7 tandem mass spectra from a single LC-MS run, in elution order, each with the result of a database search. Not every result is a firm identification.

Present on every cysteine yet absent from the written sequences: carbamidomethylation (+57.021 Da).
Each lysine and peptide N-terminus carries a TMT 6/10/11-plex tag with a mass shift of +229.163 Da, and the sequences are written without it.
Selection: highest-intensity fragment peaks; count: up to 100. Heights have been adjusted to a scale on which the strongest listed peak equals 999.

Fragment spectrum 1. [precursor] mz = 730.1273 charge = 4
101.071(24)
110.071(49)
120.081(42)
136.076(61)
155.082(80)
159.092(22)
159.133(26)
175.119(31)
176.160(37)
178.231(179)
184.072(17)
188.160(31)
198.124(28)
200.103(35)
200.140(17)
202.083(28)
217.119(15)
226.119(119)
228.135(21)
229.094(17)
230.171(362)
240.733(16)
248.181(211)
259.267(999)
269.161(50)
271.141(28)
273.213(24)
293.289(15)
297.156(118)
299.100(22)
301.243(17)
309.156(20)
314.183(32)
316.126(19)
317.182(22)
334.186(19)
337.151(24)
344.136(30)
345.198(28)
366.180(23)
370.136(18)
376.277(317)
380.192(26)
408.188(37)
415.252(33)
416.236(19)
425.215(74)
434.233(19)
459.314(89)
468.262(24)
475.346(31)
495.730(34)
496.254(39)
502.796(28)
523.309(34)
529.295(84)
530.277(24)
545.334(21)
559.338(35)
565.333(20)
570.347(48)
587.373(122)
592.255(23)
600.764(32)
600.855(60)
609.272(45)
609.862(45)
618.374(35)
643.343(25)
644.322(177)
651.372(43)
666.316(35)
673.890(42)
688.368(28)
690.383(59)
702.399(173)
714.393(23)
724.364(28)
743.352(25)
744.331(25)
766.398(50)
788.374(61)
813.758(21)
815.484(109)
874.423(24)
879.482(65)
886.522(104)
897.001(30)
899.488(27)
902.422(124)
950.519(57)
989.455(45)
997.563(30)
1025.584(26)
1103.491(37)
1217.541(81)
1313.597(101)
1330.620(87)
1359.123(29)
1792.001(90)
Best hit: ANNN[Deamidated]SGNSNNLLVPGAAQAIDQM[Oxidation]K at M+1
Confidence in the match: 80%
Other contenders: ANNN[Deamidated]SGNSNNLLVPGAAQ[Deamidated]AIDQM[Oxidation]K (prob. 5%)
Ion assignments under the best match: 376.28 is y1; 523.31 is y2; 651.37 is y3; 766.40 is y4; 879.48 is y5; 950.52 is y6; 415.25 is b2; 529.30 is b3; 644.32 is b4; 788.37 is b6; 902.42 is b7; 989.46 is b8; 1103.49 is b9; 1217.54 is b10; 1330.62 is b11; 459.31 is y2-CH4SO; 587.37 is y3-CH4SO; 702.40 is y4-CH4SO; 815.48 is y5-CH4SO; 886.52 is y6-CH4SO; 1313.60 is b11-NH3; 273.21 is a1; 874.42 is a7; 200.10 is int. GAA; 226.12 is int. PGA; 271.14 is int. AAQ; 297.16 is int. PGAA; 316.13 is int. NSN; 425.22 is int. PGAAQ; 496.25 is int. PGAAQA; 101.07 is Q immonium; 230.17 is tag ion

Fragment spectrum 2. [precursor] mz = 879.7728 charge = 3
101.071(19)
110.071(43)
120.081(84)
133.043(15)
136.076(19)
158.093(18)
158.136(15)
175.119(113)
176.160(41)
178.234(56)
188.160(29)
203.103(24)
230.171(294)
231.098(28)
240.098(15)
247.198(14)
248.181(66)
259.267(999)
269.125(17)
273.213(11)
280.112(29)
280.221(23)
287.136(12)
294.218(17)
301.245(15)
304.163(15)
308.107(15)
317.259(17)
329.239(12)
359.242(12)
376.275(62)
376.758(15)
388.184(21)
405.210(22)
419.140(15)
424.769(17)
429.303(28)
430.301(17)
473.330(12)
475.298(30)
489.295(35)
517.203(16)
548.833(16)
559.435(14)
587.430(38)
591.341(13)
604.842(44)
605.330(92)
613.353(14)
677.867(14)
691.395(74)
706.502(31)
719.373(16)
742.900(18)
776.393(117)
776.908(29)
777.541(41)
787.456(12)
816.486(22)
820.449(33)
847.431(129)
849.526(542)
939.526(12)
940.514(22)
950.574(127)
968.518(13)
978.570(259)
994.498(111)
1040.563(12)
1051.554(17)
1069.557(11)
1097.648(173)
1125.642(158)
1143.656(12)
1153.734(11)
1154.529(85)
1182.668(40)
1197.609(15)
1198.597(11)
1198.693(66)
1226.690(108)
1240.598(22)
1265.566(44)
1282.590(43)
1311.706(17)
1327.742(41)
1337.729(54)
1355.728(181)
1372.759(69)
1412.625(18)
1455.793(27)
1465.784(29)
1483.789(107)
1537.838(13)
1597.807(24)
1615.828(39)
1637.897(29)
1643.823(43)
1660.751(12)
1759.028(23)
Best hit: KFN[Deamidated]EFTEQCFAGNSLTER
Confidence in the match: 99%
Ion assignments: 175.12 is y1; 304.16 is y2; 405.21 is y3; 605.33 is y5; 719.37 is y6; 776.39 is y7; 847.43 is y8; 994.50 is y9; 1154.53 is y10; 1282.59 is y11; 587.43 is b1; 294.22 is b1^2+; 849.53 is b3; 978.57 is b4; 1125.64 is b5; 1226.69 is b6; 1355.73 is b7; 1483.79 is b8; 1643.82 is b9; 158.09 is y1-NH3; 287.14 is y2-NH3; 388.18 is y3-NH3; 1265.57 is y11-NH3; 359.24 is b2-NH3^2+; 604.84 is b6-H2O^2+; 1337.73 is b7-H2O; 1465.78 is b8-H2O; 559.44 is a1; 706.50 is a2; 950.57 is a4; 1097.65 is a5; 1198.69 is a6; 1327.74 is a7; 1455.79 is a8; 1615.83 is a9; 203.10 is int. TE-CO; 231.10 is int. TE; 280.11 is int. CF-CO; 308.11 is int. CF; 101.07 is Q immonium; 120.08 is F immonium; 133.04 is C(cam) immonium; 230.17 is tag ion

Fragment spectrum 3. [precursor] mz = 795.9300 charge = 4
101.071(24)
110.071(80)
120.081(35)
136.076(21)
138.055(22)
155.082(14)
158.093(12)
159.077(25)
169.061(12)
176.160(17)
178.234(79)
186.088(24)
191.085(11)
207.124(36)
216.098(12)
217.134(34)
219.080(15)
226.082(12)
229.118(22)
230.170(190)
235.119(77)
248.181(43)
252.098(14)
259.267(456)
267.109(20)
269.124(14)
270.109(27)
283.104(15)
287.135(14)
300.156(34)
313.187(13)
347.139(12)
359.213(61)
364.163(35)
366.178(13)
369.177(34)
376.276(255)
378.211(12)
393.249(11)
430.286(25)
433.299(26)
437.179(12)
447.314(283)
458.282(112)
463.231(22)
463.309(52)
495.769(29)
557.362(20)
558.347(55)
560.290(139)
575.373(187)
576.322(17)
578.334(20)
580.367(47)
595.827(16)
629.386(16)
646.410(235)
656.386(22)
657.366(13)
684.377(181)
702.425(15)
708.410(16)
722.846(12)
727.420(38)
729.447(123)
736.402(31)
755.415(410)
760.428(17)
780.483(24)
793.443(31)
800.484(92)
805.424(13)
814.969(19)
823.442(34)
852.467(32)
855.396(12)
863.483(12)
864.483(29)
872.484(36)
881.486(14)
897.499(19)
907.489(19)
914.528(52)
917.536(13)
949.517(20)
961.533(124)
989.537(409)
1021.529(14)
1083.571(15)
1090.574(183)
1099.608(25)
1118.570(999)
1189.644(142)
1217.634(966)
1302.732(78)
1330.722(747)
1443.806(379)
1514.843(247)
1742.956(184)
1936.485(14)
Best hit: EVPEAPHEVLLALDATTGQNAM[Oxidation]AQAK at M+2
Confidence in the match: 95%
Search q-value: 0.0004
Ion assignments: 376.28 is y1; 447.31 is y2; 575.37 is y3; 646.41 is y4; 793.44 is y5; 864.48 is y6; 359.21 is b1; 458.28 is b2; 684.38 is b4; 755.42 is b5; 852.47 is b6; 1118.57 is b8; 1217.63 is b9; 1330.72 is b10; 1443.81 is b11; 1514.84 is b12; 1742.96 is b14; 557.36 is y3-H2O; 558.35 is y3-NH3; 629.39 is y4-NH3; 729.45 is y5-CH4SO; 800.48 is y6-CH4SO; 914.53 is y7-CH4SO; 1099.61 is y9-CH4SO; 430.29 is a2; 656.39 is a4; 727.42 is a5; 1090.57 is a8; 1189.64 is a9; 1302.73 is a10; 158.09 is int. GQ-CO; 159.08 is int. TG; 186.09 is int. GQ; 191.09 is int. AM[Oxidation]-CO; 207.12 is int. PH-CO; 219.08 is int. AM[Oxidation]; 229.12 is int. EV; 235.12 is int. PH; 267.11 is int. HE; 269.12 is int. TGQ-H2O; 287.14 is int. TGQ; 300.16 is int. ALD; 347.14 is int. M[Oxidation]AQ; 364.16 is int. PHE; 366.18 is int. HEV; 463.23 is int. PHEV; 101.07 is Q immonium; 110.07 is H immonium; 230.17 is tag ion

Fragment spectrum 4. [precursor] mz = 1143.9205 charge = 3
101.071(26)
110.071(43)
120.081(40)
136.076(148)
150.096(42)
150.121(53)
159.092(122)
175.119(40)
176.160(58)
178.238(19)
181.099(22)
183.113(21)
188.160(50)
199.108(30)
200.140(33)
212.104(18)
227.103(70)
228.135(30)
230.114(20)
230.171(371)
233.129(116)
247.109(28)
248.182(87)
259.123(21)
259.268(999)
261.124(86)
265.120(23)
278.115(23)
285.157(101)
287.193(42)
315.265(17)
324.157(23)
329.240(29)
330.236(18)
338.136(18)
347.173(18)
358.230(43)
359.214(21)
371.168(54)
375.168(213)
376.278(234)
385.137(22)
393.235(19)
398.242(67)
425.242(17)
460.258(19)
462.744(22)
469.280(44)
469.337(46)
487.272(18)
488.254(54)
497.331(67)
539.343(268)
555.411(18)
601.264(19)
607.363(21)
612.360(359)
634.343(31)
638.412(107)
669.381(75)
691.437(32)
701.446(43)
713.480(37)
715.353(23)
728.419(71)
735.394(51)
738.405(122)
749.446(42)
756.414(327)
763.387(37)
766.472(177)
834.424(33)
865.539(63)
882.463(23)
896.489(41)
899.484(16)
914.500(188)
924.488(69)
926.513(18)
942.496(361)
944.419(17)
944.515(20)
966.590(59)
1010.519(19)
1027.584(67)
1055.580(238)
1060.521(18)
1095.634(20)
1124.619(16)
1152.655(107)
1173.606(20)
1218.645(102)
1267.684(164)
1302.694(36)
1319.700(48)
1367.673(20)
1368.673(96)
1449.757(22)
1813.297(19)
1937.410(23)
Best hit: GPIDGSWIYTQPEPYNIN[Deamidated]GETVQVYK at M+2
Confidence in the match: 90%
Ion assignments: 376.28 is y1; 539.34 is y2; 638.41 is y3; 766.47 is y4; 865.54 is y5; 966.59 is y6; 1095.63 is y7; 1152.66 is y8; 1267.68 is y9; 634.34 is y9^2+; 287.19 is b1; 497.33 is b3; 612.36 is b4; 669.38 is b5; 756.41 is b6; 942.50 is b7; 1055.58 is b8; 1218.65 is b9; 1319.70 is b10; 749.45 is y4-NH3; 738.41 is b6-H2O; 924.49 is b7-H2O; 469.34 is a3; 728.42 is a6; 914.50 is a7; 1027.58 is a8; 199.11 is int. PE-CO; 200.14 is int. NI-CO; 212.10 is int. TQ-H2O; 227.10 is int. PE; 228.14 is int. NI; 230.11 is int. TQ; 233.13 is int. PY-CO; 247.11 is int. YT-H2O; 261.12 is int. PY; 265.12 is int. YT; 278.12 is int. YN; 324.16 is int. PEP; 375.17 is int. PYN; 488.25 is int. PYNI; 601.26 is int. PEPYN; 101.07 is Q immonium; 136.08 is Y immonium; 159.09 is W immonium; 230.17 is tag ion

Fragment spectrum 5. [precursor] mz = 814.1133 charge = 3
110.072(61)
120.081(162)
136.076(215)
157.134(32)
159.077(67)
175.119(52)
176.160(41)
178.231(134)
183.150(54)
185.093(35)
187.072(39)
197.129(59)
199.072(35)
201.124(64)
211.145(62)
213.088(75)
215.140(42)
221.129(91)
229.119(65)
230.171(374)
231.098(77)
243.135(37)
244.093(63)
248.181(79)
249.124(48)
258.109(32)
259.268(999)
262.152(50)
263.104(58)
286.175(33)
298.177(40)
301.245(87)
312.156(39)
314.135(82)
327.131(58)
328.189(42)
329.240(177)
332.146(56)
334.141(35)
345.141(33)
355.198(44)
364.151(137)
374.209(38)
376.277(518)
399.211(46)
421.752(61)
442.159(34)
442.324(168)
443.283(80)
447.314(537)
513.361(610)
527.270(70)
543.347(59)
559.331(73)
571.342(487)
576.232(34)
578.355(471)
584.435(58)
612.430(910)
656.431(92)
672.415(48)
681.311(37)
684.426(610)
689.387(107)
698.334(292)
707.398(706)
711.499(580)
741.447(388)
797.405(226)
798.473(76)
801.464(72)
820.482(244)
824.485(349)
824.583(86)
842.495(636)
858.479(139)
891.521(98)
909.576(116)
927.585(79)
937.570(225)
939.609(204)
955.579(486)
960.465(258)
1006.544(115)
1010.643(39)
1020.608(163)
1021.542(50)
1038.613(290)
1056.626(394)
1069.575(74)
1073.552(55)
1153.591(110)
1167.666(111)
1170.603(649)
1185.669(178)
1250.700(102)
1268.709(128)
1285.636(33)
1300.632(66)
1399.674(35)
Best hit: VNQIGTLTETFDAIEMAK at M+1
Confidence in the match: 99%
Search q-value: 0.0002
Ion assignments: 376.28 is y1; 447.31 is y2; 578.36 is y3; 707.40 is y4; 820.48 is y5; 891.52 is y6; 1006.54 is y7; 329.24 is b1; 443.28 is b2; 571.34 is b3; 684.43 is b4; 741.45 is b5; 842.50 is b6; 955.58 is b7; 1056.63 is b8; 1185.67 is b9; 689.39 is y4-H2O; 824.49 is b6-H2O; 937.57 is b7-H2O; 1038.61 is b8-H2O; 1167.67 is b9-H2O; 1268.71 is b10-H2O; 301.25 is a1; 543.35 is a3; 656.43 is a4; 927.59 is a7; 159.08 is int. GT; 187.07 is int. DA; 197.13 is int. TL-H2O; 213.09 is int. TE-H2O; 215.14 is int. TL; 221.13 is int. TF-CO; 231.10 is int. TE; 243.14 is int. IE; 249.12 is int. TF; 263.10 is int. FD; 314.14 is int. TET-H2O; 332.15 is int. TET; 334.14 is int. FDA; 364.15 is int. TFD; 120.08 is F immonium; 230.17 is tag ion

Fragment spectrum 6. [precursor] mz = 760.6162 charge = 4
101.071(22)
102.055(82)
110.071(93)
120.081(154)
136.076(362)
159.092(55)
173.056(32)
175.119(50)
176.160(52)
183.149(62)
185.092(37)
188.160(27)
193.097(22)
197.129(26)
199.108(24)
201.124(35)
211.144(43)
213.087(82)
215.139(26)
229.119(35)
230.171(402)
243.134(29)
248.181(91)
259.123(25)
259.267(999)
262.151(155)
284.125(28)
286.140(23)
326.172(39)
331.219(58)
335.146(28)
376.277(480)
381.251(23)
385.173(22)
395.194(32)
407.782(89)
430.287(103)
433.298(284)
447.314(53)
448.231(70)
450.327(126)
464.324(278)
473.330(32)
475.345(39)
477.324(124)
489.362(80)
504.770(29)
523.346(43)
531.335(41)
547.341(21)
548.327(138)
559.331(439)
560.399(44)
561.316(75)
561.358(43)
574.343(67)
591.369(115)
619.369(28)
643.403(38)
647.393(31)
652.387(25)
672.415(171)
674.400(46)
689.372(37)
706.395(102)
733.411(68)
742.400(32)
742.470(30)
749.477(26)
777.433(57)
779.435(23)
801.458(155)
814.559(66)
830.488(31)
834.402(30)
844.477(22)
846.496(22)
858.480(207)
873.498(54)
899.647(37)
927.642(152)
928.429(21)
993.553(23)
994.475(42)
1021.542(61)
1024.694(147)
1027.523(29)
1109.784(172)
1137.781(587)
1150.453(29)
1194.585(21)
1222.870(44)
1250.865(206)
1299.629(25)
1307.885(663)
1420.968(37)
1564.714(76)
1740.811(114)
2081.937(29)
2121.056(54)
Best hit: no peptide assigned

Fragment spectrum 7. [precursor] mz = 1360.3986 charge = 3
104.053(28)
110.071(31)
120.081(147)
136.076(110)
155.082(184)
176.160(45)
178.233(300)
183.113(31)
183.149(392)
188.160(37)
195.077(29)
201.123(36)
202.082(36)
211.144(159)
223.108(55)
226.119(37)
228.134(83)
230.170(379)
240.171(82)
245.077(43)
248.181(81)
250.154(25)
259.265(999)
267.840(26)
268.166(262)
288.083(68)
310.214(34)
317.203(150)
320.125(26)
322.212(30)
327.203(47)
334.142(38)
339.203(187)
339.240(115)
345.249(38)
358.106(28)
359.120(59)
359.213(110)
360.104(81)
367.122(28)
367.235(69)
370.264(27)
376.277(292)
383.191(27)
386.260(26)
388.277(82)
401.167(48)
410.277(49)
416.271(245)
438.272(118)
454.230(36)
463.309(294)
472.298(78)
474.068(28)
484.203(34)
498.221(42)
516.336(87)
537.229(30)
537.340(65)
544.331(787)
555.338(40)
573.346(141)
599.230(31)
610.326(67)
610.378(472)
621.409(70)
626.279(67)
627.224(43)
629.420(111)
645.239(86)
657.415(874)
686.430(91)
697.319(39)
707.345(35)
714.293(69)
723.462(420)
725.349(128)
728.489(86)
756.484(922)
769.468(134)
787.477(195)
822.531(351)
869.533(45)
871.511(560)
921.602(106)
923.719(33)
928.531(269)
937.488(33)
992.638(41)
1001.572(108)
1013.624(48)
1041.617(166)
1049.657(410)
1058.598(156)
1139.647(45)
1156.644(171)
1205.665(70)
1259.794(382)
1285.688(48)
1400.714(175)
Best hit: SVQLVN[Deamidated]GIDEDMNSYTVGPIVANGDPIGAVVIFSK at M+1
Confidence in the match: 90%
Ion assignments: 376.28 is y1; 463.31 is y2; 610.38 is y3; 723.46 is y4; 822.53 is y5; 921.60 is y6; 992.64 is y7; 1049.66 is y8; 1259.79 is y10; 317.20 is b1; 416.27 is b2; 544.33 is b3; 657.42 is b4; 756.48 is b5; 871.51 is b6; 928.53 is b7; 1041.62 is b8; 1156.64 is b9; 1285.69 is b10; 1400.71 is b11; 388.28 is a2; 516.34 is a3; 629.42 is a4; 728.49 is a5; 1013.62 is a8; 155.08 is int. GP; 183.11 is int. TV-H2O; 183.15 is int. PI-CO; 201.12 is int. TV; 202.08 is int. NS; 211.14 is int. PI; 228.13 is int. VQ; 245.08 is int. DE; 268.17 is int. GPI; 310.21 is int. PIV; 327.20 is int. GAVV; 339.20 is int. PIGA; 360.10 is int. DED; 367.24 is int. VGPI; 383.19 is int. GDPI; 401.17 is int. N[Deamidated]GID; 438.27 is int. PIGAV; 537.34 is int. PIGAVV; 104.05 is M immonium; 120.08 is F immonium; 136.08 is Y immonium; 230.17 is tag ion

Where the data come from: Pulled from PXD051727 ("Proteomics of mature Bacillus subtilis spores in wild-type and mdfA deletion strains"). Taxon: Bacillus subtilis PY79. Sample details: strain: PY79; material: mature spores; extract: high pH reversed-phase peptide fraction; fraction: 4. Digest: trypsin. For these measurements the instrument was Orbitrap Fusion.